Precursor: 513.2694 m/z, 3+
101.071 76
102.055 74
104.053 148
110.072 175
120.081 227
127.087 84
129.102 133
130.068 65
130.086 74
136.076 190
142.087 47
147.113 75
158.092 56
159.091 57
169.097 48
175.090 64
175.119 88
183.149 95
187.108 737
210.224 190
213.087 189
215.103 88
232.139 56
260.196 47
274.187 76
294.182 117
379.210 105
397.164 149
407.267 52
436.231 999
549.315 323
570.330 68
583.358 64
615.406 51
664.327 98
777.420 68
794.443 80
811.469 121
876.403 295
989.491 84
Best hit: MGAHPGLPDLLGFGR, near certain, 99%
Mods: none
Theoretical neutral mass: 1536.7871 Da
Explained intensity: 52%
Backbone bonds with an ion: 9 of 14
Protein match: 5-oxoprolinase subunit A (pxpA, P42963)
Location: 60-74
Species: Bacillus subtilis
Precursor neutral mass: 1536.786 Da
Peak labels:
* 104.053 = immonium M
* 110.072 = immonium H
* 120.081 = immonium F
* 158.092 = y1-NH3
* 175.119 = y1
* 213.087 = int(PD)
* 232.139 = y2
* 379.210 = y3
* 397.164 = b4
* 436.231 = y4
* 549.315 = y5
* 664.327 = b7
* 777.420 = y7
* 876.403 = b9
* 989.491 = b10

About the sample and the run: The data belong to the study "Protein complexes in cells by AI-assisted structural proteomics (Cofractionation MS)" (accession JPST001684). Organism: Bacillus subtilis subsp. subtilis str. 168. Protein cleavage by trypsin. MS used: Q Exactive.